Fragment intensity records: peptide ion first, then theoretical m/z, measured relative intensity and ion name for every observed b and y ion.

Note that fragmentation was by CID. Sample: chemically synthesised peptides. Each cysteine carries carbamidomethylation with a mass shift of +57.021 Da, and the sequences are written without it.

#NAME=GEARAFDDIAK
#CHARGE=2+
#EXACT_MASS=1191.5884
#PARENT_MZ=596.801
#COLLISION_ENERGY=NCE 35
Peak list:
503.769, 100 = y9(2+); 862.369, 57 = b8;
747.342, 47 = b7; 446.261, 38 = y4;
1046.490, 33 = b10; 331.234, 25 = y3;
975.453, 24 = b9; 218.150, 9 = y2;
561.288, 6 = y5; 779.393, 3 = y7;
485.247, 2 = b5; 632.315, 2 = b6;
414.210, 2 = b4; 708.356, 2 = y6;
431.688, 1 = b8(2+); 488.230, 1 = b9(2+);
568.291, 1 = y10(2+); 468.251, 1 = y8(2+);
187.071, 1 = b2; 1006.532, 1 = y9;
258.108, 1 = b3; 374.175, 1 = b7(2+);
316.661, 1 = b6(2+)

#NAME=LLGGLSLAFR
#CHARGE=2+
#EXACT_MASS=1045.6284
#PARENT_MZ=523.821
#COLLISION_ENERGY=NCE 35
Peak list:
820.468, 100 = y8; 593.341, 36 = y5;
227.175, 19 = b2; 454.302, 15 = b5;
506.309, 12 = y4; 393.224, 11 = y3;
322.187, 8 = y2; 467.279, 7 = y9(2+);
341.218, 6 = b4; 706.425, 6 = y6;
763.446, 6 = y7; 410.737, 6 = y8(2+);
654.419, 4 = b7; 725.456, 3 = b8;
933.552, 3 = y9; 541.334, 3 = b6;
284.197, 3 = b3; 872.524, 2 = b9;
175.119, 1 = y1; 382.227, 1 = y7(2+);
297.174, 1 = y5(2+); 353.716, 1 = y6(2+)

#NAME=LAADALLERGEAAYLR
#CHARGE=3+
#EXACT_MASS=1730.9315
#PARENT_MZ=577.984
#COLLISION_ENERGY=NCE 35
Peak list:
774.412, 100 = y14(2+); 738.894, 20 = y13(2+);
809.931, 20 = y15(2+); 589.320, 17 = y10(2+);
645.862, 17 = y11(2+); 532.778, 13 = y9(2+);
681.380, 13 = y12(2+); 570.306, 7 = b11(2+);
477.274, 7 = b9(2+); 593.341, 6 = y5;
468.257, 5 = y8(2+); 185.128, 5 = b2;
555.314, 4 = b6; 522.303, 4 = y4;
779.405, 4 = y7; 779.417, 4 = b15(2+);
442.230, 3 = b5; 668.398, 3 = b7;
605.825, 3 = b12(2+); 451.266, 3 = y3;
371.193, 3 = b4; 256.166, 1 = b3;
797.440, 1 = b8; 722.383, 1 = y6;
722.875, 1 = b14(2+); 505.785, 1 = b10(2+);
288.203, 1 = y2; 297.174, 1 = y5(2+);
953.541, 1 = b9; 1010.563, 1 = b10;
175.119, 1 = y1; 935.506, 1 = y8;
1139.605, 1 = b11; 226.137, 1 = y3(2+);
390.206, 1 = y7(2+); 1177.632, 1 = y10;
1361.754, 1 = y12

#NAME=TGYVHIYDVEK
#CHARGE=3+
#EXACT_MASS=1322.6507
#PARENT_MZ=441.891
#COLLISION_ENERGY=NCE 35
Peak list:
583.298, 100 = y9(2+); 501.766, 32 = y8(2+);
653.314, 17 = y5; 766.398, 12 = y6;
159.076, 10 = b2; 375.224, 9 = y3;
322.140, 8 = b3; 558.267, 8 = b5;
490.251, 5 = y4; 903.457, 4 = y7;
421.208, 3 = b4; 611.809, 3 = y10(2+);
147.113, 2 = y1; 524.759, 2 = b9(2+);
1048.510, 1 = b9; 949.441, 1 = b8;
589.280, 1 = b10(2+); 671.351, 1 = b6;
276.155, 1 = y2; 834.414, 1 = b7;
1002.525, 1 = y8; 245.629, 1 = y4(2+);
188.116, 1 = y3(2+); 138.581, 1 = y2(2+);
336.179, 1 = b6(2+)

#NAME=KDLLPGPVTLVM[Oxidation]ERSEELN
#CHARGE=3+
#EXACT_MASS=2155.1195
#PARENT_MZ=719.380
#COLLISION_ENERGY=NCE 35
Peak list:
955.998, 100 = b17(2+); 1012.540, 61 = b18(2+);
957.006, 43 = y17(2+); 891.477, 35 = b16(2+);
783.440, 17 = b14(2+); 705.389, 14 = b13(2+);
470.297, 12 = b4; 826.956, 10 = b15(2+);
567.350, 9 = b5; 1014.520, 7 = y18(2+);
843.922, 7 = y15(2+); 921.540, 4 = b9;
624.372, 4 = b6; 640.868, 4 = b12(2+);
900.464, 4 = y16(2+); 820.493, 3 = b8;
591.262, 3 = y5; 1023.441, 3 = y8;
517.816, 3 = b10(2+); 504.230, 3 = y4;
747.363, 3 = y6; 1034.625, 3 = b10;
668.824, 2 = y11(2+); 618.300, 2 = y10(2+);
795.396, 2 = y14(2+); 876.406, 2 = y7;
375.187, 2 = y3; 461.274, 2 = b9(2+);
357.213, 2 = b3; 246.145, 2 = y2;
244.129, 1 = b2; 512.224, 1 = y8(2+);
1133.693, 1 = b11; 410.750, 1 = b8(2+);
766.885, 1 = y13(2+); 1122.510, 1 = y9;
374.185, 1 = y6(2+); 284.179, 1 = b5(2+);
361.216, 1 = b7(2+); 721.424, 1 = b7;
1235.594, 1 = y10; 1280.728, 1 = b12;
1589.784, 1 = y14; 1336.641, 1 = y11;
1409.771, 1 = b13; 1435.710, 1 = y12

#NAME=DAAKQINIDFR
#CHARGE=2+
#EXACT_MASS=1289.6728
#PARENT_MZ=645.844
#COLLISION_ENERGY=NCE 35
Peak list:
322.187, 100 = y2; 905.484, 54 = y7;
969.500, 53 = b9; 777.425, 41 = y6;
588.330, 34 = y10(2+); 664.341, 25 = y5;
627.346, 22 = b6; 552.812, 16 = y9(2+);
517.293, 14 = y8(2+); 514.262, 13 = b5;
437.214, 9 = y3; 854.473, 7 = b8;
550.298, 5 = y4; 1033.579, 4 = y8;
386.203, 4 = b4; 741.389, 2 = b7;
1116.568, 2 = b10; 258.108, 2 = b3;
371.198, 2 = b7(2+); 314.177, 1 = b6(2+);
453.246, 1 = y7(2+); 1104.616, 1 = y9;
485.254, 1 = b9(2+); 187.071, 1 = b2;
558.788, 1 = b10(2+); 389.216, 1 = y6(2+)

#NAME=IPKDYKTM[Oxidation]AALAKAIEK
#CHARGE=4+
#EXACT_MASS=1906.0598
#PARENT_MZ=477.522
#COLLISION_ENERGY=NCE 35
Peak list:
598.666, 100 = y16(3+); 485.274, 46 = y13(3+);
566.315, 35 = y15(3+); 454.266, 34 = b4;
588.372, 18 = y5; 457.787, 11 = y9(2+);
581.829, 11 = y11(2+); 523.617, 11 = y14(3+);
460.277, 11 = y4; 660.355, 10 = b12(2+);
544.644, 8 = b15(3+); 784.921, 8 = y14(2+);
659.409, 5 = y6; 568.294, 5 = b10(2+);
388.222, 5 = y11(3+); 645.876, 4 = y12(2+);
727.408, 4 = y13(2+); 531.305, 3 = y10(2+);
772.493, 3 = y7; 624.836, 3 = b11(2+);
430.920, 3 = y12(3+); 389.239, 3 = y3;
147.113, 3 = y1; 724.403, 3 = b13(2+);
532.776, 2 = b9(2+); 211.144, 2 = b2;
440.572, 2 = b12(3+); 745.424, 2 = b6;
617.329, 2 = b5; 258.169, 2 = y7(3+);
276.155, 2 = y2; 373.216, 2 = b6(2+);
386.750, 2 = y7(2+); 423.740, 2 = b7(2+);
416.893, 2 = b11(3+); 330.208, 1 = y6(2+);
339.239, 1 = b3; 848.969, 1 = y15(2+);
497.257, 1 = b8(2+); 816.463, 1 = b15(2+);
759.921, 1 = b14(2+); 230.642, 1 = y4(2+);
309.168, 1 = b5(2+); 294.689, 1 = y5(2+);
914.567, 1 = y9; 483.271, 1 = b13(3+);
195.123, 1 = y3(2+); 843.530, 1 = y8;
355.520, 1 = b9(3+); 305.527, 1 = y9(3+);
249.146, 1 = b6(3+); 196.795, 1 = y5(3+);
354.539, 1 = y10(3+); 282.829, 1 = b7(3+);
170.123, 1 = b3(2+); 281.848, 1 = y8(3+);
897.495, 1 = y16(2+); 1135.582, 1 = b10;
846.472, 1 = b7; 1064.544, 1 = b9;
1061.602, 1 = y10; 1319.703, 1 = b12;
1518.835, 1 = b14; 1248.666, 1 = b11

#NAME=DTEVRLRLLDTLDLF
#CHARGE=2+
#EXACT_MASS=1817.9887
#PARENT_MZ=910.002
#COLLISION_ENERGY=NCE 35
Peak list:
770.920, 100 = b13(2+); 852.488, 51 = y14(2+);
606.341, 48 = b10(2+); 737.443, 19 = y12(2+);
713.407, 16 = b12(2+); 548.827, 10 = b9(2+);
714.378, 9 = b6; 836.440, 8 = y7;
827.462, 7 = b14(2+); 656.865, 2 = b11(2+);
870.479, 2 = b7; 1218.709, 2 = y10;
608.329, 2 = y5; 1211.674, 2 = b10;
601.294, 1 = b5; 435.743, 1 = b7(2+);
723.356, 1 = y6; 1105.625, 1 = y9;
1096.647, 1 = b9; 445.193, 1 = b4;
687.909, 1 = y11(2+); 801.964, 1 = y13(2+);
492.285, 1 = b8(2+); 553.316, 1 = y9(2+);
949.524, 1 = y8; 346.124, 1 = b3;
983.563, 1 = b8; 394.197, 1 = y3;
1540.833, 1 = b13; 279.170, 1 = y2;
507.281, 1 = y4; 1312.722, 1 = b11;
1374.810, 1 = y11; 1425.806, 1 = b12;
1473.879, 1 = y12

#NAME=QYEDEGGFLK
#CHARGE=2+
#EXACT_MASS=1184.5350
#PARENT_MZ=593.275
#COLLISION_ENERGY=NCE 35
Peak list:
521.308, 100 = y5; 765.378, 71 = y7;
650.351, 35 = y6; 894.420, 35 = y8;
464.287, 18 = y4; 447.714, 17 = y8(2+);
260.197, 16 = y2; 407.265, 9 = y3;
292.129, 8 = b2; 1057.484, 6 = y9;
1039.437, 6 = b9; 722.263, 5 = b6;
536.199, 5 = b4; 421.172, 4 = b3;
529.245, 3 = y9(2+); 665.241, 2 = b5;
261.158, 2 = y5(2+); 926.353, 1 = b8;
383.193, 1 = y7(2+); 779.284, 1 = b7;
325.679, 1 = y6(2+)

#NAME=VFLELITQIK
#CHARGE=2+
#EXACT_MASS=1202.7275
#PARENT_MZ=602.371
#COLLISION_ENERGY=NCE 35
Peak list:
489.271, 100 = b4; 489.303, 100 = y4;
715.439, 69 = b6; 715.471, 69 = y6;
957.598, 54 = y8; 1057.629, 38 = b9;
844.514, 37 = y7; 944.545, 29 = b8;
388.255, 25 = y3; 479.303, 23 = y8(2+);
247.144, 20 = b2; 816.487, 16 = b7;
360.228, 15 = b3; 260.197, 9 = y2;
358.239, 5 = y6(2+)